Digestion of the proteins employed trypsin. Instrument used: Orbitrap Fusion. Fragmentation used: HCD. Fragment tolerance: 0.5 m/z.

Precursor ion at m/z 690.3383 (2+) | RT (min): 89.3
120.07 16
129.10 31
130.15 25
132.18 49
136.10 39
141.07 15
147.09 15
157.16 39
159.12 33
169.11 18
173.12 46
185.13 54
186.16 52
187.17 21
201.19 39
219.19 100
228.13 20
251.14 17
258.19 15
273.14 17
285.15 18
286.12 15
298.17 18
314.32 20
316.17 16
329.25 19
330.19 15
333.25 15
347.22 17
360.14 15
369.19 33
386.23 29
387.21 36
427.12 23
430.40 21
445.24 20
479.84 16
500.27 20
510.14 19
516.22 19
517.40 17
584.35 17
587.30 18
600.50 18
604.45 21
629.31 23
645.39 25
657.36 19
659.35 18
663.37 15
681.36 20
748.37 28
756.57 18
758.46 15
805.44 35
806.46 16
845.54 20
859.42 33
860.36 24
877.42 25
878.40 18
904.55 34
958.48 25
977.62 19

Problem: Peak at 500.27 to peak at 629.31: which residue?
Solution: The difference is 129.04, which corresponds to glutamate (E), residue mass 129.04.

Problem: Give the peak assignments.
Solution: 132.18 is y1 +I, 219.19 is y2 +S, 347.22 is y3 +Q, 604.45 is y6 +TVG, 185.13 is b2 +LA, 314.32 is b3 +E, 500.27 is b5 +GE, 629.31 is b6 +E, 877.42 is b8 +FT, 201.19 is y2-H2O, 329.25 is y3-H2O, 386.23 is y4-H2O, 387.21 is y4-NH3, 587.30 is y6-NH3, 758.46 is b7-H2O, 859.42 is b8-H2O, 958.48 is b9-H2O, 157.16 is a2, 748.37 is a7, 681.36 is precursor-H2O++, 120.07 is immonium F, 878.40 is b8 isotope

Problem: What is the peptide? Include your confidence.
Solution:
* LAEGEEFTVGQSI (99%)

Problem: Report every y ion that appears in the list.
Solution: y1, y2, y3 and y6.

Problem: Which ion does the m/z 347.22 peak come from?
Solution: The identity of the m/z 347.22 peak is y3: the last 3 residues (QSI), charge 1+.